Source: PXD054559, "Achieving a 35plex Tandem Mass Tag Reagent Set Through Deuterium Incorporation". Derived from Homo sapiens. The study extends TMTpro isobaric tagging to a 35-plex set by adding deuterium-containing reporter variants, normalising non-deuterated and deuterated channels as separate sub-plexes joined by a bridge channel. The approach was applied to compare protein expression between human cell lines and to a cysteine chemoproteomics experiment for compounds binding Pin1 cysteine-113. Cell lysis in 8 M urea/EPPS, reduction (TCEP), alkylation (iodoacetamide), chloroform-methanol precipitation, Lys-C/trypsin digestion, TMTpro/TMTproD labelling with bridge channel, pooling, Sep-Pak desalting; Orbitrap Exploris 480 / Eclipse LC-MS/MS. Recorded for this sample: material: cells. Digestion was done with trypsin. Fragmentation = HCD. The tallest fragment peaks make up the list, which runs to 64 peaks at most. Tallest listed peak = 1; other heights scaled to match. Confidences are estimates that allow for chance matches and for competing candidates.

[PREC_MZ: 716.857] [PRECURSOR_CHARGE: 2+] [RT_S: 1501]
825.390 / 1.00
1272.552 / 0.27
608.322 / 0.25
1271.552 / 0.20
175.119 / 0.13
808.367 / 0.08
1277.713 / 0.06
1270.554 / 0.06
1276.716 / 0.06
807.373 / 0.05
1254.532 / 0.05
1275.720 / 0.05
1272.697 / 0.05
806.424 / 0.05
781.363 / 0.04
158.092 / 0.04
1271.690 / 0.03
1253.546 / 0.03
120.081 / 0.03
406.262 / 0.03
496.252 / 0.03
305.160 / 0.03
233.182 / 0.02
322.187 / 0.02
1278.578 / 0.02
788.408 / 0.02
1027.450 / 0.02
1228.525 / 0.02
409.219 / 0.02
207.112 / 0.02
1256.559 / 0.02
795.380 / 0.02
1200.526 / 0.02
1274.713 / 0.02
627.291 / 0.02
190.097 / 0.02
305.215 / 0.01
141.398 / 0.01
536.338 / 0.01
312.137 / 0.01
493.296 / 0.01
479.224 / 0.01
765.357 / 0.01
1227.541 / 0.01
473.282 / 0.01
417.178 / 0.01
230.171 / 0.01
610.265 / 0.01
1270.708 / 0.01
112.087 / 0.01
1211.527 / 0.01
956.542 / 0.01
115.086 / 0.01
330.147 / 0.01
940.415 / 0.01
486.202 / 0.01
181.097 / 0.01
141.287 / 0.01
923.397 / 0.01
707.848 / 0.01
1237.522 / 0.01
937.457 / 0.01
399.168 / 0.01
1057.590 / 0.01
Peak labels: 175.119 y1; 322.187 y2; 409.219 y3; 496.252 y4; 627.291 y5; 825.390 y7; 940.415 y8; 1027.450 y9; 406.262 b1; 493.296 b2; 608.322 b3; 806.424 b5; 937.457 b6; 158.092 y1-NH3; 305.160 y2-NH3; 479.224 y4-NH3; 610.265 y5-NH3; 807.373 y7-H2O; 808.367 y7-NH3; 923.397 y8-NH3; 788.408 b5-H2O; 707.848 precursor-H2O 2+; 312.137 int PTM-H2O; 330.147 int PTM; 417.178 int PTMS; 112.087 immonium R-NH3; 120.081 immonium F; 305.215 whole tag
Plausible peptides:
1. [+304.2071]-TSDPTMSSFR - 0.99
Mods: a TMTpro tag on the N-terminus
Theoretical neutral mass: 1431.6989 Da
Explained intensity: 60%
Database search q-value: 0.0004
Protein match: Collagen alpha-1(XII) chain (COL12A1, Q99715)
Position in protein: 1095-1104
Organism: Homo sapiens
Neutral mass: 1431.699 Da
Residues whose order the peaks leave open: P4-T5